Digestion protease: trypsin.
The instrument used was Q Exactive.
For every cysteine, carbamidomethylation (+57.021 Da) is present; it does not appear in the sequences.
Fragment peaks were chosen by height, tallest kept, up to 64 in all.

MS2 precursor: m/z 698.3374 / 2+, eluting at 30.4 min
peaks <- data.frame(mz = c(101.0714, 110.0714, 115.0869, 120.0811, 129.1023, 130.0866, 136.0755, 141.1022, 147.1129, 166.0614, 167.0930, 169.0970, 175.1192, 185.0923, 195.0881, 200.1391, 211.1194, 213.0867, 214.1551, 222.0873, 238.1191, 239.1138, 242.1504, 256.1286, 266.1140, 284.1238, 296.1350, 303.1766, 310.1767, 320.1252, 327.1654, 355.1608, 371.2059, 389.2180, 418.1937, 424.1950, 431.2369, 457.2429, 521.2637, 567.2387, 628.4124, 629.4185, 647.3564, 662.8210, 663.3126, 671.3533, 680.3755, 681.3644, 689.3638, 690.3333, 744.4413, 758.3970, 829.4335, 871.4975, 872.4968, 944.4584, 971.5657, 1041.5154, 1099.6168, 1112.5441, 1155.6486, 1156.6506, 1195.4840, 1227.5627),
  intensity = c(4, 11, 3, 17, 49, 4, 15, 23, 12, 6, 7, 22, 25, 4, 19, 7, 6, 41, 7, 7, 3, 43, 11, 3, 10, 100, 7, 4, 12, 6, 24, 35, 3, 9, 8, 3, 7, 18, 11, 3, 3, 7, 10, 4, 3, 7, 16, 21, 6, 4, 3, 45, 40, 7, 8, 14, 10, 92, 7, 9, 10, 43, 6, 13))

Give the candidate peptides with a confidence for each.
1. APDAPDAPMVQQR, 99%

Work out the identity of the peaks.
101.0714: imm. Q, 141.1022: a2, 169.0970: b2, 175.1192: y1, 185.0923: int PD-28, 213.0867: int PD, 256.1286: a3, 266.1140: b3-18, 284.1238: b3, 303.1766: y2, 327.1654: a4, 355.1608: b4, 431.2369: y3, 521.2637: y9^2, 567.2387: b6, 662.8210: y12^2, 758.3970: y6, 829.4335: y7, 944.4584: y8, 1041.5154: y9, 1112.5441: y10, 1227.5627: y11

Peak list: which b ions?
b2, b3, b4 and b6.

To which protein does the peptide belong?
Tetratricopeptide repeat protein (MXAN_1922, Q1DB07), residues 380 to 392.

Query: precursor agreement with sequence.
Calculation gives m/z 698.3379, hence an error of -0.7 ppm.

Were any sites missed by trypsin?
No missed sites.